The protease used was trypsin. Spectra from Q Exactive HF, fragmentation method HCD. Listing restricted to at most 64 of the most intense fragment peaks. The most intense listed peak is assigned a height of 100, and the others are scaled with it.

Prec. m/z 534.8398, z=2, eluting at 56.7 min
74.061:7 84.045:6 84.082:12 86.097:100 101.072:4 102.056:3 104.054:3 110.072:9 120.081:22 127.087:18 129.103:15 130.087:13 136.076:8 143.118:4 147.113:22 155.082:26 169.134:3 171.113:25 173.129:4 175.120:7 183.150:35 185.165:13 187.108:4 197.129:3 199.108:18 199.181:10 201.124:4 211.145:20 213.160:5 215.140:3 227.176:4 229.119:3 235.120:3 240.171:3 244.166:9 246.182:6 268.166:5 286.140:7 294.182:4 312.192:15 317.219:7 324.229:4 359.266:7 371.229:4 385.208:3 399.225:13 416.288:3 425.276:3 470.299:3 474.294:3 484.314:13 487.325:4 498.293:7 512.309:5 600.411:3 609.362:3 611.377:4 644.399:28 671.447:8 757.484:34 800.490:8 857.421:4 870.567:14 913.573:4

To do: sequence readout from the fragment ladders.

With a charge of 2+, the precursor at m/z 534.8398 amounts to 1067.665 Da as a neutral molecule.

y ions read from the C-terminal end; the starting point is water plus a proton (19.018):
y1 147.113: +128.095 = K
y2 246.182: +99.069 = V
y3 359.266: +113.084 = L/I
y4 474.294: +115.028 = D
y6 644.399: +170.105 = perhaps A + V, or G + L/I (order unknown)
y7 757.484: +113.085 = L/I
y8 870.567: +113.083 = L/I
Delta mass, final y ion to intact peptide (MH+): 198.11 = perhaps P + T (order unknown)

b-ion ladder, read starting at the N-terminus, from a single proton (1.007):
b2 199.108: +198.101 = perhaps P + T (order unknown)
b3 312.192: +113.084 = L/I
b4 425.276: +113.084 = L/I

Reading, N- to C-terminus: [198.101 Da]LL[170.105 Da]DLVK (unresolved stretches are given as masses). L is written for L/I.

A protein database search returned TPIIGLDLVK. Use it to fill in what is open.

TP accounts for the 198.101 gap (calc. 198.100).
GL accounts for the 170.105 gap (calc. 170.106).
Calculated mass 1067.659 Da; observed 1067.665 Da.

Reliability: 0.99
Annotation:
| m/z | ion |
|---|---|
| 74.06 | a1 |
| 84.08 | Imm-K-NH3 |
| 86.10 | Imm-L/I |
| 129.10 | y1-H2O |
| 130.09 | y1-NH3 |
| 147.11 | y1 |
| 171.11 | a2 |
| 183.15 | int PI-CO |
| 185.17 | int LV-CO |
| 199.11 | b2 |
| 199.18 | int II-CO |
| 201.12 | int LD-CO |
| 211.15 | int PI |
| 213.16 | int LV |
| 227.18 | int II |
| 229.12 | int LD |
| 246.18 | y2 |
| 286.14 | int GLD |
| 294.18 | b3-H2O |
| 312.19 | b3 |
| 324.23 | int PII |
| 359.27 | y3 |
| 399.23 | int IGLD |
| 425.28 | b4 |
| 474.29 | y4 |
| 484.31 | y9(2+) |
| 609.36 | int PIIGLD |
| 644.40 | y6 |
| 757.48 | y7 |
| 870.57 | y8 |